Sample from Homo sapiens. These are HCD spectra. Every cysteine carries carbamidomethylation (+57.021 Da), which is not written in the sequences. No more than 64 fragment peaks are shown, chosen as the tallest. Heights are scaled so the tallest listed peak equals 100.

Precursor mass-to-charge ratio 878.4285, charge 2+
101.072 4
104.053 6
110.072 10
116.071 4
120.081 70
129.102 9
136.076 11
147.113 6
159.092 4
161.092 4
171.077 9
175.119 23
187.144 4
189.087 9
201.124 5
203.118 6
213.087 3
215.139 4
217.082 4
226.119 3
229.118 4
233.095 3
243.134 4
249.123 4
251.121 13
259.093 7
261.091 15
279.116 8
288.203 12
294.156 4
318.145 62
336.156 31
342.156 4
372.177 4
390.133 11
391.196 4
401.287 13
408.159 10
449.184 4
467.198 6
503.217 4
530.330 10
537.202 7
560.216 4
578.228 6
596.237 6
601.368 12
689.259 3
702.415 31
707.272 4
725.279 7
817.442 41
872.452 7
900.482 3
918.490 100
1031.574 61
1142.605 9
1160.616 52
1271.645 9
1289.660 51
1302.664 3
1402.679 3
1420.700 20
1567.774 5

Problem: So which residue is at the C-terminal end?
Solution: R, arginine.

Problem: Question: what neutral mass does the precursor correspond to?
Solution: Neutral mass: 1754.842 Da; formula: (m/z − 1.00728) × 2.

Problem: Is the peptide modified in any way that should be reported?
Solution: Modifications to report: none.

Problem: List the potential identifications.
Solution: STFMEELTDTAEIIR 0.99

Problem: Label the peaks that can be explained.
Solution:
175.119 → y1
288.203 → y2
401.287 → y3
530.330 → y4
601.368 → y5
702.415 → y6
817.442 → y7
918.490 → y8
1031.574 → y9
1160.616 → y10
1289.660 → y11
1420.700 → y12
1567.774 → y13
189.087 → b2
336.156 → b3
467.198 → b4
596.237 → b5
725.279 → b6
900.482 → y8-H2O
1142.605 → y10-H2O
1271.645 → y11-H2O
1402.679 → y12-H2O
171.077 → b2-H2O
318.145 → b3-H2O
449.184 → b4-H2O
578.228 → b5-H2O
707.272 → b6-H2O
161.092 → a2
187.144 → internal LT-CO
215.139 → internal LT
217.082 → internal TD
233.095 → internal ME-CO
243.134 → internal EL
249.123 → internal TF
251.121 → internal FM-CO
259.093 → internal EE
261.091 → internal ME
279.116 → internal FM
372.177 → internal EEL
390.133 → internal MEE
408.159 → internal FME
503.217 → internal MEEL
537.202 → internal FMEE
104.053 → imm(M)
120.081 → imm(F)

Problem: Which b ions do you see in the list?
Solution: b2, b3, b4, b5 and b6.